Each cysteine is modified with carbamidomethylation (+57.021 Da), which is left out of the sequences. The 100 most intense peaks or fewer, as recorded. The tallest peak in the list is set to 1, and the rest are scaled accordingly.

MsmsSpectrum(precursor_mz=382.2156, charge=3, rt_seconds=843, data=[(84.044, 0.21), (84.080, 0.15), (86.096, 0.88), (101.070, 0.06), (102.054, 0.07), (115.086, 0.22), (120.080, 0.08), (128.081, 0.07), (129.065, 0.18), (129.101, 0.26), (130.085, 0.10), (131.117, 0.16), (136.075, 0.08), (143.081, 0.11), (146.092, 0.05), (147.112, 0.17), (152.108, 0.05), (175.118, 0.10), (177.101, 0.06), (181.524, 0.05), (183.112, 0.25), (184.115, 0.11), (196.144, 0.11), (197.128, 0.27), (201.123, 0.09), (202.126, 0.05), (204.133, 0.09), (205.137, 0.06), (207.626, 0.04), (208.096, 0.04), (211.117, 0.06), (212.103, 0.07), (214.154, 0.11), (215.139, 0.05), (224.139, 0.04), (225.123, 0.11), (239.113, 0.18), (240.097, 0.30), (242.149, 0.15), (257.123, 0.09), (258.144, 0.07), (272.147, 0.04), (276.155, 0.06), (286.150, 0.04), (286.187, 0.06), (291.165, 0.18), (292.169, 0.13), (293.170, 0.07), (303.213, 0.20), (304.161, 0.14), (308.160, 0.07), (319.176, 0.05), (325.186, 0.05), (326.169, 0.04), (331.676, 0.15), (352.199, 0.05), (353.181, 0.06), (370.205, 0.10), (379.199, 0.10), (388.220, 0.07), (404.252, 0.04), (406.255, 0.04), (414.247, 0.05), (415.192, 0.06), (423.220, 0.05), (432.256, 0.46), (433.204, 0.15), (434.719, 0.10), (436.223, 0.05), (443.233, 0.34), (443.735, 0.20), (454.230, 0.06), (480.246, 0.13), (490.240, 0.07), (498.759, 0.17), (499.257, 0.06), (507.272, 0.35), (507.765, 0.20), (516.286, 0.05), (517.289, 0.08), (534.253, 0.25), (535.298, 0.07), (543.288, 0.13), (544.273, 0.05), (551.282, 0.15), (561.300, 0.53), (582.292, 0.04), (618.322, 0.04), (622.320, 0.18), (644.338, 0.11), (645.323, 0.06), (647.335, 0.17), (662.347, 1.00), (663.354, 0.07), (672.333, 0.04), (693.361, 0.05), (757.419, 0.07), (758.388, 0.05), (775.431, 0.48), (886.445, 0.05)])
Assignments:
84.044  immonium E-H2O
84.080  immonium K-NH3
86.096  immonium L/I
101.070  immonium Q
102.054  immonium E
129.101  y1-H2O
130.085  y1-NH3
147.112  y1
152.108  y2++
197.128  int LT-H2O
207.626  y3-H2O++
214.154  a2
215.139  int LT
224.139  b2-H2O
225.123  b2-NH3
242.149  b2
257.123  int QQ
272.147  y4-H2O++
286.150  int ER
286.187  y2-NH3
303.213  y2
331.676  y5++
352.199  b3-H2O
353.181  b3-NH3
370.205  b3
388.220  y6++
414.247  y3-H2O
415.192  int EER
432.256  y3
507.272  y8-H2O++
507.765  y8-NH3++
516.286  y8++
543.288  y4-H2O
544.273  y4-NH3
561.300  y4
644.338  y5-H2O
645.323  y5-NH3
662.347  y5
663.354  y5 M+1
757.419  y6-H2O
775.431  y6
Candidate: IQQLTEERK
Est. probability: 99%
Other possibilities: none
Mods: none
Calculated monoisotopic mass: 1143.6248 Da
Bonds covered: 8 of 8
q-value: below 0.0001
Protein: Uncharacterized protein (KIW84_030090, A0A9D5AYX4)
Species: Pisum sativum
Order taken from the database: none

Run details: Source species: Lathyrus oleraceus. Sample conditions: material: chloroplast membrane fraction; extract: sucrose gradient membrane fraction, in-gel tryptic digest. Digestion enzyme: trypsin. Which instrument? Orbitrap Eclipse.